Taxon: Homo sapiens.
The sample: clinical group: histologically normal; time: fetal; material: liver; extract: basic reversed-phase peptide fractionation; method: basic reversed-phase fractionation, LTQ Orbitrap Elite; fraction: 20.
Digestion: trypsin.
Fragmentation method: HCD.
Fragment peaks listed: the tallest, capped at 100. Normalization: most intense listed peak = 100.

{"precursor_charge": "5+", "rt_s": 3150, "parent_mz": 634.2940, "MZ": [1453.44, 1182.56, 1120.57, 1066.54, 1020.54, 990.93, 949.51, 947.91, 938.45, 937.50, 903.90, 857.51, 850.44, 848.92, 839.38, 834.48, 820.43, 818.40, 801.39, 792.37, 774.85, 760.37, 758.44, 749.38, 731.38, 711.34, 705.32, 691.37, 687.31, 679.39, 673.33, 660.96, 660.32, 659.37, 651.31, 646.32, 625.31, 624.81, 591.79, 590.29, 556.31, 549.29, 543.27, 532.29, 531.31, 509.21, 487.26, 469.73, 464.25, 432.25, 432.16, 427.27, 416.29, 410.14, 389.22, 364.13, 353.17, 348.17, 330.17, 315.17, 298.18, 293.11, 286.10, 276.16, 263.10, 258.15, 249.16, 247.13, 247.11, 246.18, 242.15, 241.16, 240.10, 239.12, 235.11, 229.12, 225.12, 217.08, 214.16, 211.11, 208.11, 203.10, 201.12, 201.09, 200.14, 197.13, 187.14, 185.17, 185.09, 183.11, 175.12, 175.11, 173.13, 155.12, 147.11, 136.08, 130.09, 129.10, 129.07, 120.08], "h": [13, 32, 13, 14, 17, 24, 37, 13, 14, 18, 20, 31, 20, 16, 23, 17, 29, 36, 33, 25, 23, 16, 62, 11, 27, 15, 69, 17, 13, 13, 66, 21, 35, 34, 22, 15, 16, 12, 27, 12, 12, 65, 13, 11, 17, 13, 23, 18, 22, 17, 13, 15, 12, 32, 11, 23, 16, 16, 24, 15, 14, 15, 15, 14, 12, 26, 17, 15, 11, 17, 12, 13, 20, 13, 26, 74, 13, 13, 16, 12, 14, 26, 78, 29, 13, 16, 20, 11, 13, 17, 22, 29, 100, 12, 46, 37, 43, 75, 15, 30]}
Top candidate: AKDFQDIQQLSSEENDHPFHQGEGPGTR
Probability: 99%
Mods: none
Elemental formula: C134H199N41O49
Theoretical neutral mass: 3166.4340 Da
Error: -0.1 ppm
Share of listed intensity explained: 27%
Bonds covered: 17 of 27
Observed mass: 3166.434 Da
Assignments: Imm-F = 120.08, y1 = 175.12, b2-NH3 = 183.11, b2 = 200.14, b3 = 315.17, b6^2 = 353.17, y9^2 = 469.73, y5 = 487.26, y10^2 = 543.27, b5 = 590.29, y11^2 = 591.79, y12-H2O^2 = 651.31, y12^2 = 660.32, y18^3 = 660.96, y7 = 673.33, b6-H2O = 687.31, b6 = 705.32, y14^2 = 774.85, y8 = 801.39, b7 = 818.40, y15^2 = 839.38, y16^2 = 903.90, y9 = 938.45, y18^2 = 990.93, y11 = 1182.56